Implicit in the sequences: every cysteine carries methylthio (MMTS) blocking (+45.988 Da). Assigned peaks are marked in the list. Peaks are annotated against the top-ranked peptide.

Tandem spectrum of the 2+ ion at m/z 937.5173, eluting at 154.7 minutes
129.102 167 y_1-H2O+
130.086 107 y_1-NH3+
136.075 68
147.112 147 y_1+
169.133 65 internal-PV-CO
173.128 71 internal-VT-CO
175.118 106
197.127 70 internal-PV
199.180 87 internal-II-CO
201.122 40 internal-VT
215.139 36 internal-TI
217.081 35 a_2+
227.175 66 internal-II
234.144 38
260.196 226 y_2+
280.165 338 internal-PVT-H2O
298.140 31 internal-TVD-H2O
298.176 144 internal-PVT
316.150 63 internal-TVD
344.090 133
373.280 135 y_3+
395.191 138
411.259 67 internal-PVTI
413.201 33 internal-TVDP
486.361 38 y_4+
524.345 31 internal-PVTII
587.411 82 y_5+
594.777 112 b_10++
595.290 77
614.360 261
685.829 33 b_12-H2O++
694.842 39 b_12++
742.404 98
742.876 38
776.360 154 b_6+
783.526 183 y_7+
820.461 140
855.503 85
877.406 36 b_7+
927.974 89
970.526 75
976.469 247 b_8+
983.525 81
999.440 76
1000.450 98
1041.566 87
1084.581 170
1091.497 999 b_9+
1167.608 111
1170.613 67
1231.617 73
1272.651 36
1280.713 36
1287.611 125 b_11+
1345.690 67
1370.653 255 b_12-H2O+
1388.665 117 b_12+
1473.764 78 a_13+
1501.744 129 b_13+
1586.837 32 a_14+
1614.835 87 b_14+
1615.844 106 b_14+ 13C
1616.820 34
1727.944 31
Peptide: [Acetyl]-SDREFVTVDPVTIIIK, 99%
Elemental formula: C85H140N20O27
Precursor mass error: +0.2 ppm
Bond coverage: 10 of 15
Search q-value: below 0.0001
Source protein: ARF guanine-nucleotide exchange factor 2 (GEA2, P39993)
Protein positions: 2-17
Species: Saccharomyces cerevisiae
Observed mass: 1873.020 Da
Order not shown by the fragments: S1-V6

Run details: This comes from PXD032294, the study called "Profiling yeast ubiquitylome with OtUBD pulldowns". The sample was obtained from Saccharomyces cerevisiae. Experimental condition: material: whole cell lysate, affinity pulldown eluate; medium: YPD; time: mid-exponential phase. The digestion used trypsin. The mass spectrometer was Q Exactive.